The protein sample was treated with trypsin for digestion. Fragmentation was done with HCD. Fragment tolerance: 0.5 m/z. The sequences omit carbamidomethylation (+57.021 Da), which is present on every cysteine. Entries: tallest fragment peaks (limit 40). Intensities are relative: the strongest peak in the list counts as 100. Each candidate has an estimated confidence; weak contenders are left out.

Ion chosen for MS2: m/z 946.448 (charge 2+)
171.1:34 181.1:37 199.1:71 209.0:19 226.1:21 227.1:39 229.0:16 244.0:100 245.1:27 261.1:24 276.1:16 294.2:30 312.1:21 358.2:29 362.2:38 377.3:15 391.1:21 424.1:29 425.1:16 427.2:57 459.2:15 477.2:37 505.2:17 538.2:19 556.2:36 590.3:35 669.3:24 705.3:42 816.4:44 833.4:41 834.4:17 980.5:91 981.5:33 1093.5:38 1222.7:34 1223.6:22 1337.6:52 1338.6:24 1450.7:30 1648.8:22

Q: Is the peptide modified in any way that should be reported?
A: No.

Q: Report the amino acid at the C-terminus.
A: K, that is, lysine.

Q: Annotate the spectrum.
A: 226.1 is b(2)-H2O; 227.1 is b(2)-NH3; 244.0 is b(2); 261.1 is y(2); 362.2 is y(3); 424.1 is b(4)-H2O; 459.2 is y(4)-H2O; 477.2 is y(4); 538.2 is b(5)-NH3; 590.3 is y(5); 669.3 is y(11)++; 705.3 is y(6); 833.4 is y(7); 834.4 is y(7) isotope; 980.5 is y(8); 981.5 is y(8) isotope; 1093.5 is y(9); 1222.7 is y(10); 1223.6 is y(10) isotope; 1337.6 is y(11); 1338.6 is y(11) isotope; 1450.7 is y(12); 1648.8 is y(14)

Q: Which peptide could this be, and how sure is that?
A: DQPTIDEIFQDLDTNK, confident

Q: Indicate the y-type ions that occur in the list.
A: y2, y3, y4, y5, y6, y7, y8, y9, y10, y11, y12 and y14.

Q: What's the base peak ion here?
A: The signal at m/z 244.0 is annotated b(2): the first 2 residues (DQ), charge 1+.